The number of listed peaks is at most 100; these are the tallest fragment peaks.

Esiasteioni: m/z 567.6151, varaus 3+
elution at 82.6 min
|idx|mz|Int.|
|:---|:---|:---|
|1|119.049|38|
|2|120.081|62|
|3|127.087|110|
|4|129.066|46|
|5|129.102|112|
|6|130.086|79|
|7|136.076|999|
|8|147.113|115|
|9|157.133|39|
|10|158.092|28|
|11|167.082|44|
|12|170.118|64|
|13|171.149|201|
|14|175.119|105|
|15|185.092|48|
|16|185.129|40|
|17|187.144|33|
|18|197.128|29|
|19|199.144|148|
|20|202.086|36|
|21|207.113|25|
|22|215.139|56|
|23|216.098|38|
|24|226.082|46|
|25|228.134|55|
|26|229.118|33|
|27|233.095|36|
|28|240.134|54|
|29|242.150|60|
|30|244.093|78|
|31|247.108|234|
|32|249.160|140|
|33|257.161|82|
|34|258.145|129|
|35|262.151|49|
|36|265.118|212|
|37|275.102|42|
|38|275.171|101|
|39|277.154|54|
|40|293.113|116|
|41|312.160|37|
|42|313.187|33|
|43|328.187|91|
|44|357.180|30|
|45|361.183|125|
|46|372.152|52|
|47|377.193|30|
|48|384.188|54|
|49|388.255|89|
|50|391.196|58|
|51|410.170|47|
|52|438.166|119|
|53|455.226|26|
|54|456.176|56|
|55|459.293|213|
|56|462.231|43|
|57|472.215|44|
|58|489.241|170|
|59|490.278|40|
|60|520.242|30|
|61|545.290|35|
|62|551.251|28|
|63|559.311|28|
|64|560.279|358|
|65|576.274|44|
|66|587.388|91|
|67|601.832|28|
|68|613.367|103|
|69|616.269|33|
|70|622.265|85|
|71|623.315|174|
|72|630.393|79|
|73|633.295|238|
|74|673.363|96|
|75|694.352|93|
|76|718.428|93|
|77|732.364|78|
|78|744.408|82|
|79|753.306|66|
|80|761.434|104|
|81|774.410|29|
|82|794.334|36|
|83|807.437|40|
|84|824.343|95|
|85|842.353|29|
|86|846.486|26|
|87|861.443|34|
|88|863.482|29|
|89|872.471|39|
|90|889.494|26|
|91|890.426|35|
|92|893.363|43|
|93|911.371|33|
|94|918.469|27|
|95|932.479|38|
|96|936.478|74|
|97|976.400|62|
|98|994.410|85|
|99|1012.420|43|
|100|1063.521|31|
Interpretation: EYYLNEQMK[Carbamyl]AIQK [90%]
Elemental formula: C75H117N19O24S
Precursor mass error: -0.3 ppm
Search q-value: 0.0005
Stretches of unproven order: E1-Y2, L4-E6
Assigned peaks: 147.113: y1; 275.171: y2; 388.255: y3; 459.293: y4; 630.393: y5; 761.434: y6; 889.494: y7; 293.113: b2; 456.176: b3; 129.102: y1-18; 130.086: y1-17; 257.161: y2-18; 258.145: y2-17; 613.367: y5-17; 744.408: y6-17; 872.471: y7-17; 275.102: b2-18; 438.166: b3-18; 551.251: b4-18; 794.334: b6-18; 265.118: a2; 313.187: internal-AIQ; 357.180: internal-LNE; 372.152: internal-NEQ; 391.196: internal-YLN; 520.242: internal-YLNE; 136.076: imm. Y

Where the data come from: Protease: trypsin. Fragment spectra were generated by HCD and measured on Q Exactive HF.